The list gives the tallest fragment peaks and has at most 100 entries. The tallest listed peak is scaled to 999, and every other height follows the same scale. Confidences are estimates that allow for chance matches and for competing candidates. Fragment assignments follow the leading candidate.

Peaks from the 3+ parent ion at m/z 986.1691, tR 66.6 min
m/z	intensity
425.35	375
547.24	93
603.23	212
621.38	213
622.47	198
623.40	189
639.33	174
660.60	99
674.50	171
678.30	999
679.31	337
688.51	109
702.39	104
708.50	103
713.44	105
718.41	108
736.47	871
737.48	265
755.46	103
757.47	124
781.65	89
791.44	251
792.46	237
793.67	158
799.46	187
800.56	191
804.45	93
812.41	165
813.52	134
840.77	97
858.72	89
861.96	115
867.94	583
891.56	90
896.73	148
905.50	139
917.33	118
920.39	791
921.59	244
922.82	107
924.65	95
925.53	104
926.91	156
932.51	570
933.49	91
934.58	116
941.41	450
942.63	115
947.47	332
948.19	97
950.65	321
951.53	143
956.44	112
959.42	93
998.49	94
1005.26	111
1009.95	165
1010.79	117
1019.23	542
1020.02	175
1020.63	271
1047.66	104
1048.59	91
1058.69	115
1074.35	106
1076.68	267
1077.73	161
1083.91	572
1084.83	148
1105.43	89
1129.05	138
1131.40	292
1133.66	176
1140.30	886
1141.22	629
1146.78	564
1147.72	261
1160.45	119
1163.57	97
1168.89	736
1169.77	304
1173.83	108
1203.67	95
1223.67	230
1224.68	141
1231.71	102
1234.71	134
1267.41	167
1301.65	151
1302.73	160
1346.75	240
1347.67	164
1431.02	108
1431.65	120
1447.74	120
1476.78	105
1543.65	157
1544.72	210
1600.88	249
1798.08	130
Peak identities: y3 425.35; y5 621.38; y6 678.30; y7 791.44; y8 920.39; y10 1076.68; y11 1223.67; b7 736.47; b9 932.51; b10 1047.66; b11 1146.78; b12 1203.67; b15 1476.78; b17++ 867.94; b18++ 941.41; b20++ 1019.23; b21++ 1083.91; b22++ 1140.30; b23++ 1168.89; b26++ 1346.75; b7-H2O 718.41; y6 iso1 679.31; b7 iso1 737.48; b9 iso1 933.49; y10 iso1 1077.73; b11 iso1 1147.72; y11 iso1 1224.68
Sequences that fit:
1. LPIIDLAPVDVGGTDQEFGVEIGPVC(cam)FV - very high, 99%
Modified residues: carbamidomethylation on C26
Explained intensity: 49%
Bonds covered: 14 of 27
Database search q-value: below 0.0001
From protein: Collagen alpha-2(V) chain (COL5A2, P05997)
Taxon: Homo sapiens
Precursor neutral mass: 2955.485 Da

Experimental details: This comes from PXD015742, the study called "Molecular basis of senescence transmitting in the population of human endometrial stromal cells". The sample derives from Homo sapiens. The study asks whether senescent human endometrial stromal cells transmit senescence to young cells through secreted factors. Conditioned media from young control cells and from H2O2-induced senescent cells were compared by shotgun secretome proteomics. Sample details: strain: endometrial stromal cells from menstrual blood; material: conditioned medium (secretome); treatment: sublethal H2O2 oxidative stress (senescent); time: 7 days after oxidative stress; medium: serum-free DMEM/F12, 16 h conditioning. Protein cleavage by trypsin. Mass spectrometer: LTQ Orbitrap Velos. MS2 resolution: low (0.5 m/z tolerance).